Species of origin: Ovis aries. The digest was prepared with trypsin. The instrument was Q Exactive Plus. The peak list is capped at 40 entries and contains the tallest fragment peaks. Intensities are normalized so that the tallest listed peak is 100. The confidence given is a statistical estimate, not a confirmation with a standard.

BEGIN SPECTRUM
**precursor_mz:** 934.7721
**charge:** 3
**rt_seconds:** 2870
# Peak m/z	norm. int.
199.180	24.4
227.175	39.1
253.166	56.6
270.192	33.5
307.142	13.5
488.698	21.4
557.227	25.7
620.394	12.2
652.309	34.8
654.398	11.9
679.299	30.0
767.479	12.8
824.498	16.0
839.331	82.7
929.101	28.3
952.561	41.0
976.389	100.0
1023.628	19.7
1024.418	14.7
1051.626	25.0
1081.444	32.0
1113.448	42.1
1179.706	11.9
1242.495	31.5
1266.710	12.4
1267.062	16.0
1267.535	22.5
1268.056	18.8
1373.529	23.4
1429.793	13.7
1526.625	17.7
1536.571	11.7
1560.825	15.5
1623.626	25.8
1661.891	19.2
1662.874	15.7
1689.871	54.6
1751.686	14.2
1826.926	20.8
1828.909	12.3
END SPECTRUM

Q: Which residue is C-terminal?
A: R = arginine.

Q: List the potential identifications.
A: IRPISSIGQVQSYMEHHC[+57.0215]SNSTDR
Assignment confidence: 99%
Other possibilities: -

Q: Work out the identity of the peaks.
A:
- b2-NH3, 253.166
- b2, 270.192
- y8++, 488.698
- y9++, 557.227
- b6, 654.398
- y6, 679.299
- b7, 767.479
- b8, 824.498
- y7, 839.331
- precursor-NH3+++, 929.101
- b9, 952.561
- y8, 976.389
- a10, 1023.628
- b10, 1051.626
- y9, 1113.448
- y10, 1242.495
- b12, 1266.710
- y22++, 1267.062
- y11, 1373.529
- b13, 1429.793
- b14, 1560.825
- y13, 1623.626
- b15, 1689.871
- y14, 1751.686
- b16, 1826.926

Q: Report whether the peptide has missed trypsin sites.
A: None present.

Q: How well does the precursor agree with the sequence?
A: Against the calculated m/z of 934.7731, the error is -1.0 ppm.

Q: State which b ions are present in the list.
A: b2, b6, b7, b8, b9, b10, b12, b13, b14, b15 and b16.

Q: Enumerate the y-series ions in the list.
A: y6, y7, y8, y9, y10, y11, y13, y14 and y22.